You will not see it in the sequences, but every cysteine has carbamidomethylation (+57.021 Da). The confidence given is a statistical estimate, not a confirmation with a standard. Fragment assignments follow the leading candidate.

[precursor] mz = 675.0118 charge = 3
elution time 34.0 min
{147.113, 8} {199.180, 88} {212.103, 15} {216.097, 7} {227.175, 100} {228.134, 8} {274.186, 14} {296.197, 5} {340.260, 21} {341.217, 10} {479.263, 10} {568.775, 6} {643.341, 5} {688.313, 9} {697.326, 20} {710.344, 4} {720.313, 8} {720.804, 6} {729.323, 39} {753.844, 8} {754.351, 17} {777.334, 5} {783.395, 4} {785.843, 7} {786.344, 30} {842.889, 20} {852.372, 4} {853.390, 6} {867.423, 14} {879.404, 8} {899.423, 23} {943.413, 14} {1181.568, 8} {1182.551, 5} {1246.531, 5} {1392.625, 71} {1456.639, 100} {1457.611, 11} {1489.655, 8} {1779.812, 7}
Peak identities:
y1+ 147.113
y4+ 479.263
y8+ 943.413
y13+ 1456.639
y14++ 785.843
b2+ 227.175
b3+ 340.260
y13-NH3++ 720.313
y14-CH4SO++ 753.844
y14-NH3++ 777.334
y16-NH3+ 1779.812
a2+ 199.180
int(NP) 212.103
int(SQ) 216.097
int(LN) 228.134
int(ILN) 341.217
Match: ILILNPNSSQSM(ox)TEGM(ox)KK
Confidence: 90%
Error: +0.5 ppm; Matched intensity: 55%; Backbone bonds with an ion: 7 of 17; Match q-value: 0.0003; From protein: DCG1 protein (SMACR_06924, A0A8S8ZVU8); Protein positions: 51-68; Organism: Sordaria macrospora; Measured neutral mass: 2022.014 Da; Order not shown by the fragments: P6-Q10, S11-E14, G15-K17

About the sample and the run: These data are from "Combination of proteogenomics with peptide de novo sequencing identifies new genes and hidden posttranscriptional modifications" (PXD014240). Sampled organism(s): Sordaria macrospora. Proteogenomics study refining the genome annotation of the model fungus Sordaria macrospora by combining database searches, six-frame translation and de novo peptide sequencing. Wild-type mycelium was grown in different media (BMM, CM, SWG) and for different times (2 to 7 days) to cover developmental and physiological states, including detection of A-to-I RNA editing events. The sample: strain: R19027 (wild type); genotype: wild type; genome: PRJNA391581; material: mycelium; time: 7 days; medium: BMM liquid medium; method: trypsin digestion, pH 8. Proteins were digested with trypsin.